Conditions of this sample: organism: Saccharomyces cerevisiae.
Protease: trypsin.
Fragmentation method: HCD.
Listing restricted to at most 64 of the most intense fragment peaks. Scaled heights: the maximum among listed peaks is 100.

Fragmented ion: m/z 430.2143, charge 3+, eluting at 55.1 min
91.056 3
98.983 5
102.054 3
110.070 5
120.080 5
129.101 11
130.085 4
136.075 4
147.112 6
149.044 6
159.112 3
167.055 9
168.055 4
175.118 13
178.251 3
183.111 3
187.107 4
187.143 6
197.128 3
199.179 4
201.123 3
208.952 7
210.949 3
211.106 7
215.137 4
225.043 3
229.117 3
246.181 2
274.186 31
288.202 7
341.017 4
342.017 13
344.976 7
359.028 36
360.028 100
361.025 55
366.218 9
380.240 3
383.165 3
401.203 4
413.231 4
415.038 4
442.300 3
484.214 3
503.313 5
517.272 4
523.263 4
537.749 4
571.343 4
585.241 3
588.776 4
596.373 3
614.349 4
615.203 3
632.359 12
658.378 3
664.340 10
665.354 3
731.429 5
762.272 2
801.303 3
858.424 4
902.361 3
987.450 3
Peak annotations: 102.05 = immonium E | 110.07 = immonium H | 120.08 = immonium F | 175.12 = y1 | 187.14 = a2 | 197.13 = b2-18 | 215.14 = b2 | 274.19 = y2 | 401.20 = y6(2+) | 517.27 = y4 | 537.75 = y9(2+) | 664.34 = y5 | 858.42 = y7 | 987.45 = y8
Possible identities:
1) ITSEGHFQDVR: 99%
Modified residues: none | Calculated monoisotopic mass: 1287.6208 Da | Share of listed intensity explained: 19% | Neutral mass: 1287.621 Da | Order not shown by the fragments: I1-T2, Q8-D9